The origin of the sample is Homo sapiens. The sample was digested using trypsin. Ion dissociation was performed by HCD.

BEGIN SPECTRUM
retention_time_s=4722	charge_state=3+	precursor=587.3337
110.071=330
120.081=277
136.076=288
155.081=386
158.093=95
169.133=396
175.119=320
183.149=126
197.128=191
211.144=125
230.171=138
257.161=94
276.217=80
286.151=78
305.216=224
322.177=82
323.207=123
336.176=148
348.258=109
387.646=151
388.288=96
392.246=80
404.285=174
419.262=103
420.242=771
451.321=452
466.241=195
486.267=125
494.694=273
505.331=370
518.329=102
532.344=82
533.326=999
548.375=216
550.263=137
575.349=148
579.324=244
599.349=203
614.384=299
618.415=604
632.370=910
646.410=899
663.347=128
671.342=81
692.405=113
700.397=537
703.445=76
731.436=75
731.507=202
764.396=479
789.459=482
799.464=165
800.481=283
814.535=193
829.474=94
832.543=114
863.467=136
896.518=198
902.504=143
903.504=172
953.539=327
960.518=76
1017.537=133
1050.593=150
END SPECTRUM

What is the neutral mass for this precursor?
1758.979 Da, obtained as 3 × (m/z − 1.00728).

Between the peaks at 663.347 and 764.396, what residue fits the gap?
Gap: 101.049 | Match: threonine (T) | Residue mass: 101.048

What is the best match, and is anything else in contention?
[+304.2071]-DLLPGPVTLVM[+15.9949]ER
ID confidence: 90%

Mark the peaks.
533.326 b2, 646.410 b3, 420.242 b1, 618.415 a3, 700.397 y6-64, 764.396 y6, 505.331 a2, 953.539 y9-64, 175.119 y1, 800.481 b5, 305.216 intact tag, 599.349 y5-64, 896.518 y8-64, 799.464 y7-64, 1050.593 y10-64, 550.263 y4, 863.467 y7, 1017.537 y9, 663.347 y5, 486.267 y4-64, 158.093 y1-17, 392.246 a1, 286.151 y2-18, 960.518 y8

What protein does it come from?
Threonylcarbamoyl-AMP synthase (YRDC, Q86U90), residues 143 to 155.

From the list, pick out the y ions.
y1, y4, y5, y6, y7, y8 and y9.

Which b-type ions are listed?
b1, b2, b3 and b5.

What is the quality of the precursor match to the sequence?
The mass error is -4.6 ppm, as the calculated m/z is 587.3364.